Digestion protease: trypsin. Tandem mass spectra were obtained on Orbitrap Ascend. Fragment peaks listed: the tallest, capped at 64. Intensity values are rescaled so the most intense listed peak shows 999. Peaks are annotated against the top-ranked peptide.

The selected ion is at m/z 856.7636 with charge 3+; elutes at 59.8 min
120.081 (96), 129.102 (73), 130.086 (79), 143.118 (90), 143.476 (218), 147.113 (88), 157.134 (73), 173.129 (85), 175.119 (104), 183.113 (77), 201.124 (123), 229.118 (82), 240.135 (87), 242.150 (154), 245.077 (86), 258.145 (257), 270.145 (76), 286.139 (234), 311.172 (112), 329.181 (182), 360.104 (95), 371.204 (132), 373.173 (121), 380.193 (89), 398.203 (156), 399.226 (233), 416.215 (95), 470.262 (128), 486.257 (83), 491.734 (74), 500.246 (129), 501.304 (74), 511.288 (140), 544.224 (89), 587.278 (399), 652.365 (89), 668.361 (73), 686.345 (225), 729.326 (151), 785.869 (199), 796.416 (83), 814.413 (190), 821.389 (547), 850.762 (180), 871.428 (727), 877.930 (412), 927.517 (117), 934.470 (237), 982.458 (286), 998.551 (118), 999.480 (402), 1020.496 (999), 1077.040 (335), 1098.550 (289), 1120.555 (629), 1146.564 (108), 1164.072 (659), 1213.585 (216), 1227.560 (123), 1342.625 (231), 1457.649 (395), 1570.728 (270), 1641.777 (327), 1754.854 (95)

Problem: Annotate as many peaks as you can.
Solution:
* 1020.496 = y18++
* 871.428 = y8
* 1164.072 = y21++
* 1120.555 = y20++
* 821.389 = y15++
* 877.930 = y16++
* 999.480 = y9
* 587.278 = y5
* 1457.649 = y13
* 1077.040 = y19++
* 1641.777 = y15
* 1098.550 = y10
* 982.458 = y9-NH3
* 1570.728 = y14
* 258.145 = GLS internal
* 934.470 = y17++
* 286.139 = ID[+57.0215] internal
* 399.226 = ID[+57.0215]L internal
* 1342.625 = y12
* 686.345 = y6
* 1213.585 = y11
* 785.869 = y14++
* 814.413 = y7
* 329.181 = b4
* 850.762 = precursor-H2O+++
* 398.203 = b5-H2O
* 242.150 = b3
* 729.326 = y13++
* 511.288 = b6-H2O
* 371.204 = y3
* 500.246 = y4
* 470.262 = D[+57.0215]LLA internal
* 201.124 = LS internal
* 373.173 = SID[+57.0215] internal
* 998.551 = b10
* 927.517 = b9
* 311.172 = b4-H2O
* 360.104 = DED internal
* 416.215 = b5
* 147.113 = y1
* 240.135 = GLS-H2O internal
* 245.077 = DE internal
* 173.129 = LS-CO internal
* 796.416 = b8-H2O
* 486.257 = SID[+57.0215]L internal
* 229.118 = LD internal
* 130.086 = y1-NH3
* 183.113 = LS-H2O internal
* 491.734 = y9-NH3++
* 129.102 = y1-H2O

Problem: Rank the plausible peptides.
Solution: AGLSSID[+57.0215]LLALDEDVQGQVSESHK (strong)